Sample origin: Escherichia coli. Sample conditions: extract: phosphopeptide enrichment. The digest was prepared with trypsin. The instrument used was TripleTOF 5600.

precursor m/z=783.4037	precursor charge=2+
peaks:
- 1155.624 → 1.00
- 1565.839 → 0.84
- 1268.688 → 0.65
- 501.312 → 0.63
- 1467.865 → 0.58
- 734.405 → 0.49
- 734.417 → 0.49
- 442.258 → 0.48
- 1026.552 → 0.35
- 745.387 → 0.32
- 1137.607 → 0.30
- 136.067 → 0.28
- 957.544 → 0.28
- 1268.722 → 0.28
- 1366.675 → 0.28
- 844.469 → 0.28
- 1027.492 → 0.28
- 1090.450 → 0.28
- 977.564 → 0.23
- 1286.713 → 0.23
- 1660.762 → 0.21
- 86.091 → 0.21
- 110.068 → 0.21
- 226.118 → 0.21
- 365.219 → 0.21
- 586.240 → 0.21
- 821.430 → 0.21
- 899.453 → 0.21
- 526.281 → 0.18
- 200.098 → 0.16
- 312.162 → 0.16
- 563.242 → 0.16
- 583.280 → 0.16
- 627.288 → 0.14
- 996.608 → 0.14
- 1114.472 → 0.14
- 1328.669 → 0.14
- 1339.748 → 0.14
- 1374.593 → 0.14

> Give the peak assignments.
501.312 -> y4, 745.387 -> y6 +ED, 957.544 -> y8 +LV, 627.288 -> y10 2+ +ES(+79.97), 1366.675 -> y11 +L, 442.258 -> b4, 821.430 -> b7 +S(+79.97)LV, 1026.552 -> y9-H3PO4, 1268.688 -> y11-H3PO4, 734.417 -> precursor-H3PO4 2+

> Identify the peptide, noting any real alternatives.
AKLES(+79.97)LVEDLVNR (confidence 99%)

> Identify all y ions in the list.
y4, y6, y8, y10 and y11.

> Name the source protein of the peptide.
Chaperone protein DnaK (dnaK, P0A6Z0), residues 303 to 315.

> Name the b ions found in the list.
b4 and b7.